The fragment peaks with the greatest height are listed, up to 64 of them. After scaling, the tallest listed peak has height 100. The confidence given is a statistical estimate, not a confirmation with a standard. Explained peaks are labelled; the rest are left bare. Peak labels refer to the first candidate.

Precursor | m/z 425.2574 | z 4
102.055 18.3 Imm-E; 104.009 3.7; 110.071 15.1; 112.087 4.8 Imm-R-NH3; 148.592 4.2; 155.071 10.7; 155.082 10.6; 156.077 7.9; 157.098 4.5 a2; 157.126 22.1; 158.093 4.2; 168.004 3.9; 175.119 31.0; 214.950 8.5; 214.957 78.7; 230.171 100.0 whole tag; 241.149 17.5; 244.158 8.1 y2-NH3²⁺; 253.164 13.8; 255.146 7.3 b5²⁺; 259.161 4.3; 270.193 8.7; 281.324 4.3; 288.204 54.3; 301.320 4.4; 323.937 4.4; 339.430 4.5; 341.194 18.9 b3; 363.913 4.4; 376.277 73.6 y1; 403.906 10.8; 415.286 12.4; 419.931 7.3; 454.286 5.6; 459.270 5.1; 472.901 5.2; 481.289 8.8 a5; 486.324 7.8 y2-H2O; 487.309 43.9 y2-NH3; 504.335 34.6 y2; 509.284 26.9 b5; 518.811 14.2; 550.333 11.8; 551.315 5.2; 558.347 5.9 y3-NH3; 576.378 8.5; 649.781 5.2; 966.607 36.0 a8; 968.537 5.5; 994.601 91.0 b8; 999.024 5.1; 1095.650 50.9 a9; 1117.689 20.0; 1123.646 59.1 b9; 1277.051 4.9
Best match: SPRPAAGK[TMT6plex]EAQK[TMT6plex], probability 0.99
Modified residues: a TMT 6/10/11-plex tag on K8 and a TMT 6/10/11-plex tag on K12
Chemical formula: C68[13C]8H130N20[15N]2O21
Intensity explained: 57%
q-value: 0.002
Protein: Integrin-linked kinase-associated serine/threonine phosphatase 2C (ILKAP, Q9H0C8)
Species: Homo sapiens
Neutral mass: 1697.000 Da

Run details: The sample derives from Homo sapiens. Recorded for this sample: strain: iPSC line with NKX2-1 GFP and SFTPC tdTomato reporters; material: iPSC-derived alveolar epithelial type 2 cells; genotype: doxycycline-inducible KRAS G12D in AAVS1; extract: whole proteome; tmt mix: doxycycline vs vehicle. The digesting enzyme was trypsin. Instrument for these spectra: Q Exactive HF-X. Multiply charged fragments may be listed at their singly charged m/z, since the data were charge-deconvoluted.